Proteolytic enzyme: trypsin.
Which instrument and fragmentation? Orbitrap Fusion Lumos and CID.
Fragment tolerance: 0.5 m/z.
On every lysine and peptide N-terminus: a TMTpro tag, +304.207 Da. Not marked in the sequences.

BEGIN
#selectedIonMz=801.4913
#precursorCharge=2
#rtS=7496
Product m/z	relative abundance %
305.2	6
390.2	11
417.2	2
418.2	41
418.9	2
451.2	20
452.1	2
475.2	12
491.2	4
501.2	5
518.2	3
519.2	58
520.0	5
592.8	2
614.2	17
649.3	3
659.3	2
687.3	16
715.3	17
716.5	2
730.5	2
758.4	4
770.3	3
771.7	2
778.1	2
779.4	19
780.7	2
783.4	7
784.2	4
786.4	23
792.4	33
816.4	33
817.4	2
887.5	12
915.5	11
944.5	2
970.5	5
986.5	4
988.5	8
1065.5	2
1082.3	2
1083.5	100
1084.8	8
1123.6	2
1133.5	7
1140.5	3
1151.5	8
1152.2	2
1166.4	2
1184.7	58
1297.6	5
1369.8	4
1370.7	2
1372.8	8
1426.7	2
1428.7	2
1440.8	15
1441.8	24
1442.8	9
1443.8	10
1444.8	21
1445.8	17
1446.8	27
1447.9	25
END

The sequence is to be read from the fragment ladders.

The precursor at m/z 801.4913 with charge 2+ has a neutral mass of 1600.968 Da.

Here is the y series, read from the C-terminus and starting from water plus a proton (19.018):
y1 451.2: +432.2 = K(+304.21)
y2 614.2: +163.0 = Y
y3 715.3: +101.1 = T
y4 816.4: +101.1 = T
y5 915.5: +99.1 = V
y6 986.5: +71.0 = A
y7 1083.5: +97.0 = P
y8 1184.7: +101.2 = T
Beyond the last y ion, up to the whole peptide (MH+): 417.3 = L/I with the terminal +304.21

b-ion series, N-terminus onward, starting at 1.007 (a proton):
b1 418.2: +417.2 = L/I with the terminal +304.21
b2 519.2: +101.0 = T
b4 687.3: +168.1 = a gap consistent with A + P
b5 786.4: +99.1 = V
b6 887.5: +101.1 = T
b7 988.5: +101.0 = T
b8 1151.5: +163.0 = Y
Beyond the last b ion, up to the whole peptide (MH+, less water): 432.5 = K(+304.21)

Peptide: LTPAVTTYK | calculated mass: 1600.969 Da. These steps cannot tell L from I.

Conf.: 0.99
Ion assignments: y1+ = 451.2, y2+ = 614.2, y3+ = 715.3, y4+ = 816.4, y5+ = 915.5, y6+ = 986.5, y7+ = 1083.5, y8+ = 1184.7, b1+ = 418.2, b2+ = 519.2, b4+ = 687.3, b5+ = 786.4, b6+ = 887.5, b7+ = 988.5, b8+ = 1151.5, y7-H2O+ = 1065.5, b2-H2O+ = 501.2, b7-H2O+ = 970.5, b8-H2O+ = 1133.5, a1+ = 390.2, a2+ = 491.2, a5+ = 758.4, a8+ = 1123.6, precursor-H2O++ = 792.4, y1+ isotope = 452.1, y3+ isotope = 716.5, y4+ isotope = 817.4